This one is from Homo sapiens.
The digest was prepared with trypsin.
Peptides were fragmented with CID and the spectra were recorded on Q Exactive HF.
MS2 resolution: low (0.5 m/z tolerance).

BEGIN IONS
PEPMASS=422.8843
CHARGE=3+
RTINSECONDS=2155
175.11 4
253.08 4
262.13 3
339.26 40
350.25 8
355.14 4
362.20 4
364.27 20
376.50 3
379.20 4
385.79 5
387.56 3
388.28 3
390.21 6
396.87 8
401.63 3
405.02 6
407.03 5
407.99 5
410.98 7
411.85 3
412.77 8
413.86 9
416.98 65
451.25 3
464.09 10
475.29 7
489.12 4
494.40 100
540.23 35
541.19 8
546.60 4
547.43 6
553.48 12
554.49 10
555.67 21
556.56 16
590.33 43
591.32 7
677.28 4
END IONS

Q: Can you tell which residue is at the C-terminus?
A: The residue is arginine (R).

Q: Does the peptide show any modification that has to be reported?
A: Yes, it carries a TMTpro tag on the N-terminus.

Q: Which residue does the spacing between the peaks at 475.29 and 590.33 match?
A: It works out to 115.04, which fits aspartate (D) (residue mass 115.03).

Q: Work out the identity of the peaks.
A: 175.11 y1; 262.13 y2; 339.26 y5 2+; 362.20 b1; 364.27 b4 2+; 396.87 y6 2+; 412.77 b5-H2O 2+; 416.98 precursor-H2O 3+; 475.29 b2; 494.40 b6-H2O 2+; 540.23 y4; 541.19 y4 isotope; 590.33 b3; 591.32 b3 isotope; 677.28 y5

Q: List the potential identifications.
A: [TMTpro]-GLDHDYSR
Match probability: 99%
Other possibilities: none in contention

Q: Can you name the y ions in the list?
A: y1, y2, y4, y5 and y6.

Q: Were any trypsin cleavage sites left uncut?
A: The peptide contains none.

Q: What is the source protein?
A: Keratin, type I cytoskeletal 25 (KRT25, Q7Z3Z0), residues 125 to 132 (not unique: other genes encoding it, 2).

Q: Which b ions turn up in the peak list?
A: b1, b2, b3 and b4.